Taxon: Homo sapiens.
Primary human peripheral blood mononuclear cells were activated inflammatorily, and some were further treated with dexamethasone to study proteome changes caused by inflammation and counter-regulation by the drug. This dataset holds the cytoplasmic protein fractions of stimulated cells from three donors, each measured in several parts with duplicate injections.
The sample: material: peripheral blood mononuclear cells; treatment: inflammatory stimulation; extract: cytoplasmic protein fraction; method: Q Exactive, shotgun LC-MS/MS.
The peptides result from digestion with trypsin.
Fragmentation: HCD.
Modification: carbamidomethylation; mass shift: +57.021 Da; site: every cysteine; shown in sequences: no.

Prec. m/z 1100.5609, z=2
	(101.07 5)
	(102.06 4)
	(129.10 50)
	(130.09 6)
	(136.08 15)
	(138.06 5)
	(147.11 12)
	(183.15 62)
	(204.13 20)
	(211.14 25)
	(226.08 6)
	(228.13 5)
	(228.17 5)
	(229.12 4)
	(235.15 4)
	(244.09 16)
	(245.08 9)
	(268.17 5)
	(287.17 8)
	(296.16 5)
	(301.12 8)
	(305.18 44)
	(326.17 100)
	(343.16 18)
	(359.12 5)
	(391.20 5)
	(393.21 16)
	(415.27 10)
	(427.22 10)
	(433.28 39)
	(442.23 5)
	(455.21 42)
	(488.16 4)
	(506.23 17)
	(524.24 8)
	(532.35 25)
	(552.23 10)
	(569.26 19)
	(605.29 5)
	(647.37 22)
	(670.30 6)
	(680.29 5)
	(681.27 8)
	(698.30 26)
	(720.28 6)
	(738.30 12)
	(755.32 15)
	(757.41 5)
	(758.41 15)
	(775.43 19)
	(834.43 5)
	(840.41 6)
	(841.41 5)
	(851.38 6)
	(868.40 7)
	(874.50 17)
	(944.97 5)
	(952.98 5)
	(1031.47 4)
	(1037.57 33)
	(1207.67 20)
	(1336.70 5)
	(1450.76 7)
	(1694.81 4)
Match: [Gln->pyro-Glu]-QAIPLDENEGIYVQDVKTGK
How sure: very strong, 99%
Elemental formula: C97H154N24O34; Calculated mass: 2199.1059 Da; Explained intensity: 71%; Source protein: Major vault protein (MVP, Q14764); Residues: 378-397; Taxon: Homo sapiens; Precursor neutral mass: 2199.107 Da; Order not fixed by the main ion series: Q1-I3, D6-E7, G10-I11
Annotation:
| m/z | ion |
|---|---|
| 326.17 | int(PLD) |
| 129.10 | y1-H2O |
| 305.18 | y3 |
| 455.21 | int(PLDE) |
| 433.28 | y4 |
| 1037.57 | y9 |
| 698.30 | int(PLDENE) |
| 532.35 | y5 |
| 647.37 | y6 |
| 1207.67 | y11 |
| 204.13 | y2 |
| 775.43 | y7 |
| 569.26 | int(PLDEN) |
| 343.16 | int(VQD) |
| 506.23 | int(YVQD) |
| 874.50 | y8 |
| 393.21 | b4 |
| 758.41 | y7-NH3 |
| 136.08 | imm Y |
| 147.11 | y1 |
| 415.27 | y4-H2O |
| 287.17 | y3-H2O |
| 301.12 | int(NEG) |
| 1450.76 | y13 |
| 130.09 | y1-NH3 |
| 359.12 | int(DEN) |
| 1336.70 | y12 |
| 442.23 | int(VQDV) |
| 757.41 | y7-H2O |
| 268.17 | a3 |
| 952.98 | y17 2+ |
| 296.16 | b3 |
| 391.20 | int(YVQ) |
| 101.07 | imm Q |
| 488.16 | int(DENE) |
| 1694.81 | y15 |
| 102.06 | imm E |